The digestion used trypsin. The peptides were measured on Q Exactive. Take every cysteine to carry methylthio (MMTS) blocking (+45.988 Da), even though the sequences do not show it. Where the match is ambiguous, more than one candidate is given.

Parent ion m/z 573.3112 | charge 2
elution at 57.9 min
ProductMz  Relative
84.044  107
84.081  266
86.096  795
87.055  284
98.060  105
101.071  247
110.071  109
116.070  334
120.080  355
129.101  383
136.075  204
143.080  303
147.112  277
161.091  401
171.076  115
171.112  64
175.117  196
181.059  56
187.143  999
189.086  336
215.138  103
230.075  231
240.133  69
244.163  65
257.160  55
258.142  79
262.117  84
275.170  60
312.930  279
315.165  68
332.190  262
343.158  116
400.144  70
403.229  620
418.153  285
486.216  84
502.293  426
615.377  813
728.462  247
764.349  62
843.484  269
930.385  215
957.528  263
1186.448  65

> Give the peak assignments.
Q-NH3 immonium at 84.044; K-NH3 immonium at 84.081; L/I immonium at 86.096; N immonium at 87.055; Q immonium at 101.071; y1-H2O at 129.101; y1 at 147.112; a2 at 161.091; b2-H2O at 171.076; VA internal at 171.112; b2 at 189.086; ND internal at 230.075; y2-H2O at 257.160; y2-NH3 at 258.142; y2 at 275.170; y3-NH3 at 315.165; y3 at 332.190; NDI internal at 343.158; b4-H2O at 400.144; y4 at 403.229; b4 at 418.153; y5 at 502.293; y6 at 615.377; y7 at 728.462; y8 at 843.484; y9 at 957.528

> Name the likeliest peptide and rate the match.
STNDILVAGQK (confidence 99%)

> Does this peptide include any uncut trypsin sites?
Missed sites: 0.

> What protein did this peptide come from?
Y' element ATP-dependent helicase YJL225C (YJL225C, P40889), residues 639 to 649; the same sequence is also encoded elsewhere (other genes: 9).